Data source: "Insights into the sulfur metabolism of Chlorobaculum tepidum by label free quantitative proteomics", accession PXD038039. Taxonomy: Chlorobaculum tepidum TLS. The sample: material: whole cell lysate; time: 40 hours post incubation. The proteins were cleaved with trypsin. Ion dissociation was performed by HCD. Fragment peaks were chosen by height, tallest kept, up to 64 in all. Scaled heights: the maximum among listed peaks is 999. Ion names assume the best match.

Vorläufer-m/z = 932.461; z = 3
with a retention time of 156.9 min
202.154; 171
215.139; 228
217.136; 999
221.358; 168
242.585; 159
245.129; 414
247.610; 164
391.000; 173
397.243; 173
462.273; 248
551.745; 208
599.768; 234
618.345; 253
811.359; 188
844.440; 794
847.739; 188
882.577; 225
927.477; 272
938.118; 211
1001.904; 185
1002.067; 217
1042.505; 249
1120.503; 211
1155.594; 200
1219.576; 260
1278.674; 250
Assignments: 618.345 y6; 844.440 y8; 1219.576 y11; 245.129 b2; 927.477 y9-CH4SO; 1042.505 y10-CH4SO; 1155.594 y11-CH4SO; 217.136 a2
First choice: MLPFDNKNEFQVIIDM(+15.99)PEGTALEK
Probability correct: 0.60
Observed mass: 2794.361 Da